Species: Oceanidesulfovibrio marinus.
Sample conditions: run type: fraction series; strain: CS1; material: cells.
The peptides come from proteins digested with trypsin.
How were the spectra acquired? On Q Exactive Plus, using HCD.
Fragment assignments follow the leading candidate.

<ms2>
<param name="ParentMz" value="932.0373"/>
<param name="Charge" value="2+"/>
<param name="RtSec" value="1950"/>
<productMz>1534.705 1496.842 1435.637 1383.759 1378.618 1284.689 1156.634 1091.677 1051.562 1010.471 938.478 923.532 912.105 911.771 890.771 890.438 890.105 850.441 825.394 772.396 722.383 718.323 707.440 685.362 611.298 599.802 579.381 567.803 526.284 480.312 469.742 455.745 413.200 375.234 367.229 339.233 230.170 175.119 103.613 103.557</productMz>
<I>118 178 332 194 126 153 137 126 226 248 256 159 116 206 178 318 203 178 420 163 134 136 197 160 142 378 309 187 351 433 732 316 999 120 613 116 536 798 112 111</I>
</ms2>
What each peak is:
- 175.119: y(1)
- 685.362: y(6)
- 772.396: y(7)
- 1156.634: y(11)
- 1284.689: y(12)
- 1383.759: y(13)
- 1496.842: y(14)
- 367.229: b(1)
- 480.312: b(2)
- 579.381: b(3)
- 707.440: b(4)
- 1091.677: b(8)
- 339.233: a(1)
- 230.170: cleaved tag
Likeliest peptide: [+229.1629]-HLVQTGIISPGQLDR (prob. 0.99)
Mods: a TMT 6/10/11-plex tag on the N-terminus
Formula: C79[13C]4H140N23[15N]O24
Matched intensity: 38%
Bonds covered: 7 of 14
Protein: Uncharacterized protein (E8L03_20200, A0ABX6NLI5)
Species: Oceanidesulfovibrio marinus
Measured neutral mass: 1862.060 Da